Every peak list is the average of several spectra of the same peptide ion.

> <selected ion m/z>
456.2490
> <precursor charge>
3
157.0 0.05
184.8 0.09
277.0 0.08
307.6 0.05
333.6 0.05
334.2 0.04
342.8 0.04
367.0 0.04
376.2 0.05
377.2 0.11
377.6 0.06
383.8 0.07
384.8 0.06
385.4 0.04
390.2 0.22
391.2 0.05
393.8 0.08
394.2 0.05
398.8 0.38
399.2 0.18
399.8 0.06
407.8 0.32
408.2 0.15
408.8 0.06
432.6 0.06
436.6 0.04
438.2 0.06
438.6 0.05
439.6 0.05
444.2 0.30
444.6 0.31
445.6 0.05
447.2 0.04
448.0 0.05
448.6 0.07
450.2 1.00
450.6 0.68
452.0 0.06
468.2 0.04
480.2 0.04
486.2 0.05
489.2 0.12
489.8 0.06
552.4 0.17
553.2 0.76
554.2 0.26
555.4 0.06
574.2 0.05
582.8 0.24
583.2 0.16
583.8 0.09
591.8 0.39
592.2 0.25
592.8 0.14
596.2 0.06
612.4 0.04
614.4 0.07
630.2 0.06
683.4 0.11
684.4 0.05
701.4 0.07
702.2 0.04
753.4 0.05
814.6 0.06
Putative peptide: AITSLQSLYNTR, probability 99%
Modifications: none
Chemical formula: C59H99N17O20
Explained intensity: 48%
Labelled peaks: y3 390.2, y4 553.2, y6 753.4, y6++ 377.2, y10++ 591.8, b5 486.2, b6 614.4, b7 701.4, b8++ 407.8, y10-H2O++ 582.8, b5-H2O 468.2, b7-H2O 683.4, b8-H2O++ 398.8, precursor-H2O+++ 450.2, y3 iso1 391.2, y4 iso1 554.2, b7-H2O iso1 684.4

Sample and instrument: Sample organism: Danio rerio. Fragment ions were generated by CID. Fragment m/z values are accurate only to about 0.5.